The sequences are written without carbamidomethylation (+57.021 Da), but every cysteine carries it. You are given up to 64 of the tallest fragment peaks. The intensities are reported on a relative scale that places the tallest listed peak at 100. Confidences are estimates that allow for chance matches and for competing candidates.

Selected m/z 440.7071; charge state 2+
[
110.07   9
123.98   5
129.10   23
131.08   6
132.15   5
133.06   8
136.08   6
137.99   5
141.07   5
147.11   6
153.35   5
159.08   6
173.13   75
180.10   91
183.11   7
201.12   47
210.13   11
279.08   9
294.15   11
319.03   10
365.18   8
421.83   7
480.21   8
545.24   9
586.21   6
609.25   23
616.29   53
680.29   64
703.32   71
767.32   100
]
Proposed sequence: ISAEDAM(ox)K
Confidence: 99%
Modified residues: oxidation on M7; Elemental formula: C35H61N9O15S; Precursor mass error: -1.3 ppm; Intensity explained: 73%; Backbone bonds with an ion: 7 of 7; Taxon: Homo sapiens; Measured neutral mass: 879.400 Da
Labelled peaks:
y7	767.32
a2	173.13
y7-CH4SO	703.32
y6	680.29
y6-CH4SO	616.29
b2	201.12
y1-H2O	129.10
y5	609.25
y2	294.15
y3	365.18
y4	480.21
b2-H2O	183.11
int. SA	159.08
int. SA-CO	131.08
y1	147.11
int. SA-H2O	141.07

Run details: The biological material was derived from Homo sapiens. Experimental condition: extract: multidrug inhibitor bead kinase enrichment; method: 2 m monolithic silica-C18 column, Q Exactive. Protein cleavage by trypsin. For these spectra the fragmentation method was HCD.